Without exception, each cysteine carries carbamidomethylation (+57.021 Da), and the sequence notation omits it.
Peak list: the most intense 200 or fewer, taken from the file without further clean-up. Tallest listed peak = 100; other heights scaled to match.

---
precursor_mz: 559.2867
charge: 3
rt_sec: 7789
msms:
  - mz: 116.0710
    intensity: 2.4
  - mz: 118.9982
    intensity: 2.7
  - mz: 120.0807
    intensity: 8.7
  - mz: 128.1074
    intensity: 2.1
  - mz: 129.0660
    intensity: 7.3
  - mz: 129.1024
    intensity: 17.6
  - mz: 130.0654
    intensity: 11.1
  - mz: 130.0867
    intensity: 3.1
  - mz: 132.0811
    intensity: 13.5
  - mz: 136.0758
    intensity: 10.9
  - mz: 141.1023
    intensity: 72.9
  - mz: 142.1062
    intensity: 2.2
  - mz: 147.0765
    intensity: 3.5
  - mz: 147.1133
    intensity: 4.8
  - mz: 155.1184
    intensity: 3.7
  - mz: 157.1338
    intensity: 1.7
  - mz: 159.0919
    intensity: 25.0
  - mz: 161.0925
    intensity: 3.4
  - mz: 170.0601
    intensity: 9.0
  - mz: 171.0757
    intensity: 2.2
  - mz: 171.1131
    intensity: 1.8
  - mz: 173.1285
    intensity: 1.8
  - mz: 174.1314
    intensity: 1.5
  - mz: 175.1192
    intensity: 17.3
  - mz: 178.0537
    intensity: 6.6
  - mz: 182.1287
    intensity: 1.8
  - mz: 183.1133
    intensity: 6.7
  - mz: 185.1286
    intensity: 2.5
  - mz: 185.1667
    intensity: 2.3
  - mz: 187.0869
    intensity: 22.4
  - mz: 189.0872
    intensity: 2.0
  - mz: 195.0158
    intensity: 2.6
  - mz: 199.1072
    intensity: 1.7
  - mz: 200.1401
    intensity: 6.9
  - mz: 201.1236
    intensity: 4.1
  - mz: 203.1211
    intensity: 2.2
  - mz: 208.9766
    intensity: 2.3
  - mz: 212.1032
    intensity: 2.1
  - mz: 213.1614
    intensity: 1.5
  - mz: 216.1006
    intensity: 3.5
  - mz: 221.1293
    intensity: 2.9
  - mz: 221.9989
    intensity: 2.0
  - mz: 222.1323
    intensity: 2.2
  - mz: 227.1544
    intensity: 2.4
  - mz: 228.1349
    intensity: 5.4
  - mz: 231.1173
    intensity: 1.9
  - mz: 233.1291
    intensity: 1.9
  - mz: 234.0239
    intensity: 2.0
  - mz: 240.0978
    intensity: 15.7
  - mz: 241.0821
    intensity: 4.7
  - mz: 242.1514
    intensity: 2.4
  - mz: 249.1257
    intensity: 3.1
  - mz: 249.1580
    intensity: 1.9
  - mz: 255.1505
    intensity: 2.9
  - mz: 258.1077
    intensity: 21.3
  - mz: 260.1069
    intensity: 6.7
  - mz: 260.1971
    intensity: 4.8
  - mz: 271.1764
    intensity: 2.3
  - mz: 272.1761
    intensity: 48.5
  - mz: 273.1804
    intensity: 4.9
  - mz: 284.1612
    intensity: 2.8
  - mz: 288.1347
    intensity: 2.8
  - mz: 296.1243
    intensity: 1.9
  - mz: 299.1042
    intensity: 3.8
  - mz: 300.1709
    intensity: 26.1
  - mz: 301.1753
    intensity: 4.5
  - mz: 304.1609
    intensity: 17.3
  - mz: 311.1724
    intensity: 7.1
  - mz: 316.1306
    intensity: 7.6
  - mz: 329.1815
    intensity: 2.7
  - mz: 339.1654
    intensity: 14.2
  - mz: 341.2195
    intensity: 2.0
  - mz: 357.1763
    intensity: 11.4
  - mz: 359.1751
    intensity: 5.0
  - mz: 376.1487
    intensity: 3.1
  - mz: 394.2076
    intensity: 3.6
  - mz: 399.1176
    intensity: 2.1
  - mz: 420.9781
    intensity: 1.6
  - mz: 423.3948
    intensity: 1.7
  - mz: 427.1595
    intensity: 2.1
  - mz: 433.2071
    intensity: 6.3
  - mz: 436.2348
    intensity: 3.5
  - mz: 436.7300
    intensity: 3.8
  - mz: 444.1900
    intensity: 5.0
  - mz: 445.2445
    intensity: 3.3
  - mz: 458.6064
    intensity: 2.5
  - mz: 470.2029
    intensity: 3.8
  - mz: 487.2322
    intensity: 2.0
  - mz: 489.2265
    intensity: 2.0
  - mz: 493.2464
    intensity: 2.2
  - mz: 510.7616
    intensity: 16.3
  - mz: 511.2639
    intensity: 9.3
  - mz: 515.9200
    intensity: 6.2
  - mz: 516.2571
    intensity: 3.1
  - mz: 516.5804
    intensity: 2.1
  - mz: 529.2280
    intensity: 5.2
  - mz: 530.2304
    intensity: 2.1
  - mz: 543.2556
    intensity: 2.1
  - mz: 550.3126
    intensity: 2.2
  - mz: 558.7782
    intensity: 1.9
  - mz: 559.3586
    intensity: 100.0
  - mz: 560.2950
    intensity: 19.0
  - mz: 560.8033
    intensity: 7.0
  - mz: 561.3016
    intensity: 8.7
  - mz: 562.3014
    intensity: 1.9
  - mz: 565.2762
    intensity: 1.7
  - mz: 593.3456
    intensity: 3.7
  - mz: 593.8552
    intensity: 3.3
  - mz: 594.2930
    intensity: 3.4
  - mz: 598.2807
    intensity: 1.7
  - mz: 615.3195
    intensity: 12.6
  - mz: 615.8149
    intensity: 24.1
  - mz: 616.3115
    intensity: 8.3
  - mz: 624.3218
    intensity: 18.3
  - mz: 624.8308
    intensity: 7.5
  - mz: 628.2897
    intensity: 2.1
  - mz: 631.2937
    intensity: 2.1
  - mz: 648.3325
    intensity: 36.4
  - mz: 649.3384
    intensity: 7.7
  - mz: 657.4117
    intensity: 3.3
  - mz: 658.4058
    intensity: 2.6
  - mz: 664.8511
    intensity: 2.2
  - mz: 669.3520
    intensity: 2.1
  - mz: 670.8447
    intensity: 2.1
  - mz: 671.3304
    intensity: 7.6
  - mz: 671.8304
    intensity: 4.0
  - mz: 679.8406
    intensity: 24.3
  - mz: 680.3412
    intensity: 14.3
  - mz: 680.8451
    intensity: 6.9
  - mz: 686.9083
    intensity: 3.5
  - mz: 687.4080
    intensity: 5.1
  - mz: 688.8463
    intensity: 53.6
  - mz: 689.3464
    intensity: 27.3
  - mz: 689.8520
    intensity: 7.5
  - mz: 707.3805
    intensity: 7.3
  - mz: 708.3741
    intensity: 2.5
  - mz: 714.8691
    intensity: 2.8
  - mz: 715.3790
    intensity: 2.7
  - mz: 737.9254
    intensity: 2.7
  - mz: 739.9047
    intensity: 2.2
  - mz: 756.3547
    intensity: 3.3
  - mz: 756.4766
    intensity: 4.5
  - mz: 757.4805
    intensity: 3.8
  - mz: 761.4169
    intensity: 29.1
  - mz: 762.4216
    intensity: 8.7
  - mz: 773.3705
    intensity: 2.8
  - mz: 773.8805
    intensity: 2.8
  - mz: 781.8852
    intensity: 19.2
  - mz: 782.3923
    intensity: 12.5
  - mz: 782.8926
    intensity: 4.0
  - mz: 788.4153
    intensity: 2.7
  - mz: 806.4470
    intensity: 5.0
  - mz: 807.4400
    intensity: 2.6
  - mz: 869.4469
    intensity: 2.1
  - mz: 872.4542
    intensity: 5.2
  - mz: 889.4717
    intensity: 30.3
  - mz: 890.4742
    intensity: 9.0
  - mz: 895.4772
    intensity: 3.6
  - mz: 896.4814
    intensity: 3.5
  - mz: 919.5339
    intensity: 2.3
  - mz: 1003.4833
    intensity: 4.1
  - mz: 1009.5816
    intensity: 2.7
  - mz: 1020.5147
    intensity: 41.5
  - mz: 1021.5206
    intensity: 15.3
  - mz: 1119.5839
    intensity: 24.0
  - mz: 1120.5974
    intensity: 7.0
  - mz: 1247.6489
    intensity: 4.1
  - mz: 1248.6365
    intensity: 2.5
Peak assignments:
- y1, 175.1192
- y2, 304.1609
- y3, 433.2071
- y5, 648.3325
- y6, 761.4169
- y7, 889.4717
- y7^2+, 445.2445
- y8, 1020.5147
- y8^2+, 510.7616
- y9, 1119.5839
- y10, 1247.6489
- y10^2+, 624.3218
- y11^2+, 688.8463
- y12^2+, 781.8852
- b2, 300.1709
- y7-17, 872.4542
- y7-18^2+, 436.2348
- y7-17^2+, 436.7300
- y8-17, 1003.4833
- y10-18^2+, 615.3195
- y10-17^2+, 615.8149
- y11-18^2+, 679.8406
- y12-17^2+, 773.3705
- a2, 272.1761
- LS-28 internal, 173.1285
- LS-18 internal, 183.1133
- QV-28 internal, 200.1401
- LS internal, 201.1236
- VM-28 internal, 203.1211
- QV internal, 228.1349
- VM internal, 231.1173
- EQ-18 internal, 240.0978
- QL internal, 242.1514
- EQ internal, 258.1077
- MQ internal, 260.1069
- WE-28 internal, 288.1347
- QLS-18 internal, 311.1724
- WE internal, 316.1306
- QLS internal, 329.1815
- EQV-18 internal, 339.1654
- EQV internal, 357.1763
- QVM internal, 359.1751
- WEQ internal, 444.1900
- QVMQ internal, 487.2322
- WEQV internal, 543.2556
- imm. W, 159.0919
- a2 iso1, 273.1804
- b2 iso1, 301.1753
- y8^2+ iso1, 511.2639
- y10-17^2+ iso1, 616.3115
- y5 iso1, 649.3384
- y11-18^2+ iso1, 680.3412
- y11-18^2+ iso2, 680.8451
- y11^2+ iso1, 689.3464
- y11^2+ iso2, 689.8520
- y6 iso1, 762.4216
- y12^2+ iso1, 782.3923
- y12^2+ iso2, 782.8926
- y7 iso1, 890.4742
- y8 iso1, 1021.5206
Likeliest peptide: LWEQVMQLSKEER
Confidence: 99%
Matched intensity: 57%
Cleavages seen: 11 of 12
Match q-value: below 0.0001
Organism: Staphylococcus aureus
Neutral mass: 1674.838 Da

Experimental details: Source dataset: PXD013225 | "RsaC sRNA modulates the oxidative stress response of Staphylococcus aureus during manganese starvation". The analysed material came from Staphylococcus aureus. Sample details: material: cytoplasmic proteins; method: label-free nanoLC-MS/MS. Digestion was done with trypsin.